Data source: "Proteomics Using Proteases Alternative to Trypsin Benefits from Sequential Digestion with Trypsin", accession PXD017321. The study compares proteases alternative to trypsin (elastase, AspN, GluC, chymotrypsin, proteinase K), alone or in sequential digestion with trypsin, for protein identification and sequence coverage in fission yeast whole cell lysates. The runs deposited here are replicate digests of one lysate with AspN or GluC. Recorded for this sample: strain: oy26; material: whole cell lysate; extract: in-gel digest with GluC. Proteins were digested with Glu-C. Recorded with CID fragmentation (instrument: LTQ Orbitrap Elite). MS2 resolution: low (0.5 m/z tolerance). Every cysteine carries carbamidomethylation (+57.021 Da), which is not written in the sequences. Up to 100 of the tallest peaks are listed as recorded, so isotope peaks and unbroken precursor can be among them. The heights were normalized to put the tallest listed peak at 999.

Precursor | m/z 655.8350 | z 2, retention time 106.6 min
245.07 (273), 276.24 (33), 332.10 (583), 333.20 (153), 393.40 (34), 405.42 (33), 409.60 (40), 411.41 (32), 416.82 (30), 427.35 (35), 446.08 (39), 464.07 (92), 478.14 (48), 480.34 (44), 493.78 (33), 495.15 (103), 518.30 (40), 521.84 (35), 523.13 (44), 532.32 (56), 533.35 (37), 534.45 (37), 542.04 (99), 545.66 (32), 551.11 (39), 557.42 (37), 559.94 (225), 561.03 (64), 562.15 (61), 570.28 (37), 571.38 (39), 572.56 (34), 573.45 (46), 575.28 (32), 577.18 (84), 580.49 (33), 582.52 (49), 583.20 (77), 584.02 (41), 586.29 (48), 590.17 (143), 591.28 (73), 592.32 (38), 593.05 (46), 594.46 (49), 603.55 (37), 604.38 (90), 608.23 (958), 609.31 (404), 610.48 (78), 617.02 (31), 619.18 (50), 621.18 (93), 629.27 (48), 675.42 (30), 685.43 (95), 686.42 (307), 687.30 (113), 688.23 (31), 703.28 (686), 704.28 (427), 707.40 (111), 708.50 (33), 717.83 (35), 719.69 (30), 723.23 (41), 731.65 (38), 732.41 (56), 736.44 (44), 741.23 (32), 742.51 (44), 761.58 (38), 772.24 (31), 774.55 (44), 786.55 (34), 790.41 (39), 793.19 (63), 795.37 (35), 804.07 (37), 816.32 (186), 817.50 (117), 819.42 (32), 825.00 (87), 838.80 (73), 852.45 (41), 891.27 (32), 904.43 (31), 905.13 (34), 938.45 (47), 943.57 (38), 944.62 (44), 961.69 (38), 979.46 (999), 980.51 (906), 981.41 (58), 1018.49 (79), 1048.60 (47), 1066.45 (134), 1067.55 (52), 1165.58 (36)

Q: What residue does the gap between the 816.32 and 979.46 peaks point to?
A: Spacing 163.14 -> tyrosine (Y), residue mass 163.06.

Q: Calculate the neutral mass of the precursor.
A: Neutral mass: 1309.655 Da; formula: (m/z − 1.00728) × 2.

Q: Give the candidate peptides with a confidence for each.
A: IGQSFAVLYSPE
Est. probability: 0.99

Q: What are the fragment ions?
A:
| m/z | ion |
|---|---|
| 245.07 | y2 |
| 332.10 | y3 |
| 495.15 | y4 |
| 586.29 | b6-H2O |
| 590.17 | y5-H2O |
| 591.28 | y5-H2O isotope |
| 604.38 | b6 |
| 608.23 | y5 |
| 609.31 | y5 isotope |
| 685.43 | b7-H2O |
| 703.28 | b7 |
| 707.40 | y6 |
| 708.50 | y6 isotope |
| 816.32 | b8 |
| 817.50 | b8 isotope |
| 979.46 | b9 |
| 1066.45 | b10 |
| 1067.55 | b10 isotope |

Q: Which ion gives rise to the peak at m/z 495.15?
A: m/z 495.15 is y4: the last 4 residues (YSPE), charge 1+.

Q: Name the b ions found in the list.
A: b6, b7, b8, b9 and b10.

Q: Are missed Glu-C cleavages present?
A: None present.